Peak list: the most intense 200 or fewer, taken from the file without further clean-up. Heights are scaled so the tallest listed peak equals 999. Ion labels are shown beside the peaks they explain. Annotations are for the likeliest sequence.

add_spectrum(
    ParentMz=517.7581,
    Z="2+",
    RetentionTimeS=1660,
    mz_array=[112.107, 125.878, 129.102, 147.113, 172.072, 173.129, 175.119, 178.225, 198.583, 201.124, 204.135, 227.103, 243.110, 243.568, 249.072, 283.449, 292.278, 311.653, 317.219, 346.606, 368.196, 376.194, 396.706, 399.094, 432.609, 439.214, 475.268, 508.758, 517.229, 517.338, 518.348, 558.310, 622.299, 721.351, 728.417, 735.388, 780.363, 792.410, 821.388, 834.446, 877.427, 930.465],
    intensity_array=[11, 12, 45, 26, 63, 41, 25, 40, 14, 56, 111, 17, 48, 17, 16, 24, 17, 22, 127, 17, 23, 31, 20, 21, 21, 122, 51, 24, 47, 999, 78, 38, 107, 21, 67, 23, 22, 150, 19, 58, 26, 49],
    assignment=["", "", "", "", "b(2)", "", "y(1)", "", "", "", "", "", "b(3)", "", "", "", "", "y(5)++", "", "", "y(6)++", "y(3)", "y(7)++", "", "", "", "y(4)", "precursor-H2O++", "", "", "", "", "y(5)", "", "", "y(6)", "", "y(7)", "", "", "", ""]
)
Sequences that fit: {"NGAGLM(ox)VNSR": "99%"}
PTMs: oxidation on M6 | Elemental formula: C40H71N15O15S | Monoisotopic mass: 1033.4975 Da | Precursor mass error: +4.0 ppm | Share of listed intensity explained: 21% | Backbone bonds with an ion: 7 of 9 | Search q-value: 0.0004 | Residues the ladder does not order: N1-G2, N8-S9

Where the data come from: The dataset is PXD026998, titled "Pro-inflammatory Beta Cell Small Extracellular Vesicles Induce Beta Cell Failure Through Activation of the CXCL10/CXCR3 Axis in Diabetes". Sample from Mus musculus. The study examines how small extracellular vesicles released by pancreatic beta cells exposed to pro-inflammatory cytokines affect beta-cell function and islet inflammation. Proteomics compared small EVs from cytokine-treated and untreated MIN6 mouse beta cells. Enzymatic digestion was performed using trypsin. For these measurements the instrument was Orbitrap Fusion Lumos and fragmentation was done by HCD.